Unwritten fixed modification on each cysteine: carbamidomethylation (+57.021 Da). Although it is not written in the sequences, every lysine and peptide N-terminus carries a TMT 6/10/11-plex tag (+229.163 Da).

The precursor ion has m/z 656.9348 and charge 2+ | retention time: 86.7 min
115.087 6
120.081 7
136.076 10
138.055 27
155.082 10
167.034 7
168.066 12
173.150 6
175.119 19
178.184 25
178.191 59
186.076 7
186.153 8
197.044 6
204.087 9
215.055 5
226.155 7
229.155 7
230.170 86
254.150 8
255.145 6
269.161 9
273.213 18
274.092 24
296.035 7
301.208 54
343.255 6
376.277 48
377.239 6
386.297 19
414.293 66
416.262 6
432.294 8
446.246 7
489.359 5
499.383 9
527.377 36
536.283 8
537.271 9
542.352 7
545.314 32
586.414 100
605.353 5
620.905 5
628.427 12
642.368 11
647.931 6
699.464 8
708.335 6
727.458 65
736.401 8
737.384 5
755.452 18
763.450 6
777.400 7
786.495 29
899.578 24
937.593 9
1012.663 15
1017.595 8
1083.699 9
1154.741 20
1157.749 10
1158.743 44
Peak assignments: 230.170 tag ion | 273.213 a_1 | 301.208 b_1 | 376.277 y_1 | 386.297 a_2 | 414.293 b_2 | 489.359 y_2 | 499.383 a_3 | 527.377 b_3 | 586.414 y_3 | 647.931 precursor-H2O++ | 699.464 a_5 | 727.458 b_5 | 786.495 y_5 | 899.578 y_6 | 937.593 b_7 | 1012.663 y_7
Candidate: ALLEAPLK
Confidence: confident
Modified residues: only the fixed ones
Formula: C56[13C]8H111N11[15N]2O15
Mass error: +1.4 ppm
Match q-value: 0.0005
From protein: Latent-transforming growth factor beta-binding protein 2 (LTBP2, Q14767)
Location: 447-454
Residues the ladder does not order: E4-A5

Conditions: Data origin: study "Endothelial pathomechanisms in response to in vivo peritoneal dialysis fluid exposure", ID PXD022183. In terms of species, the sample is from Homo sapiens. Enzyme used for proteolysis: trypsin. Mass spectrometer: Q Exactive. Fragmentation method: HCD.